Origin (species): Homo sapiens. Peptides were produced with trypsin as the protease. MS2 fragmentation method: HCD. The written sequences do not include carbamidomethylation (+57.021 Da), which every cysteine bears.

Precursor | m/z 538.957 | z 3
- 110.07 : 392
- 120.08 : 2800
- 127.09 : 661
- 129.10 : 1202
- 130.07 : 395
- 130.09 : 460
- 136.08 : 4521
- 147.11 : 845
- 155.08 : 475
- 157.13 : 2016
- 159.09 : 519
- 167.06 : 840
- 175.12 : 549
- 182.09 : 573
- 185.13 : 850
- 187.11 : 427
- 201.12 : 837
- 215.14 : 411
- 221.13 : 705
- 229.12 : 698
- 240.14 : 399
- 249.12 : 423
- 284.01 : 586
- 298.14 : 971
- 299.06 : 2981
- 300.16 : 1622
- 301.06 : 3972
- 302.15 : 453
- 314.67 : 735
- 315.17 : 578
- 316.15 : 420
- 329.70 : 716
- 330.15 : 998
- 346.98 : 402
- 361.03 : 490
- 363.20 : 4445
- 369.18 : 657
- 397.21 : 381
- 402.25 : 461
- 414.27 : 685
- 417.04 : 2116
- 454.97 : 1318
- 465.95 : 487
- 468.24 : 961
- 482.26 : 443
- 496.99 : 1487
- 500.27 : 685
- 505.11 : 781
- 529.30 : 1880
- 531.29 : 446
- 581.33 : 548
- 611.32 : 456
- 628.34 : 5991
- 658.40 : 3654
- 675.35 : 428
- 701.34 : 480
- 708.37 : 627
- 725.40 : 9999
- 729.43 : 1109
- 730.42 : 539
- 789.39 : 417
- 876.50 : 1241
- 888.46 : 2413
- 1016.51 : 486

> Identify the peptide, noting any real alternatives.
  ALDLSVQYPPENLR	high

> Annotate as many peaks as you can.
136.08 (Imm-Y), 157.13 (a2), 175.12 (y1), 185.13 (b2), 187.11 (int(SV)), 201.12 (int(LS)), 229.12 (int(LD)), 298.14 (int(DLS-H2O)), 300.16 (b3), 314.67 (y5^2+), 315.17 (int(SVQ)), 316.15 (int(DLS)), 363.20 (y6^2+), 402.25 (y3), 482.26 (b5-H2O), 500.27 (b5), 531.29 (y4), 581.33 (b6-H2O), 611.32 (y5-NH3), 628.34 (y5), 708.37 (y6-NH3), 725.40 (y6), 888.46 (y7), 1016.51 (y8)

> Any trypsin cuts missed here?
Missed cleavages: none.